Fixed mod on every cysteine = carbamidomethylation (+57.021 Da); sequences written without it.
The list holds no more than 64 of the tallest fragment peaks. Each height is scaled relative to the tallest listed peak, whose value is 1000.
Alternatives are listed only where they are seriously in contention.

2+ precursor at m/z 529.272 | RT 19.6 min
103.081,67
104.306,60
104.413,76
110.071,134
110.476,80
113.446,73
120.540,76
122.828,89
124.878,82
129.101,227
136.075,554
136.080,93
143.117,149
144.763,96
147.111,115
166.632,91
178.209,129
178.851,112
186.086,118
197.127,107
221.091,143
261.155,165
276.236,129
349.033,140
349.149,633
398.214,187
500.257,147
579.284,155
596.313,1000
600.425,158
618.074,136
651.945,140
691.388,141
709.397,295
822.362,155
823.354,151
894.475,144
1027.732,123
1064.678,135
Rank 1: YGQLPTHNK
Est. probability: 99%
Other candidates: nothing close
Modified residues: none
Chemical formula: C47H72N14O14
Theoretical neutral mass: 1056.5352 Da
Explained intensity: 59%
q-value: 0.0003
Taxon: Flavobacterium johnsoniae
Measured neutral mass: 1056.529 Da
Order not fixed by the main ion series: P5-T6
Assignments:
596.313	y5
349.149	b3
136.075	Imm-Y
709.397	y6
129.101	y1-H2O
398.214	y3
261.155	y2
579.284	y5-NH3
894.475	y8
221.091	b2
691.388	y6-H2O
110.071	Imm-H
186.086	GQ internal
147.111	y1

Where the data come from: Sample from Flavobacterium johnsoniae UW101. Recorded for this sample: strain: UW101; material: soluble fraction; extract: SDS-PAGE gel bands, trypsin digest. Proteolysis: trypsin. The instrument was Orbitrap Fusion Lumos.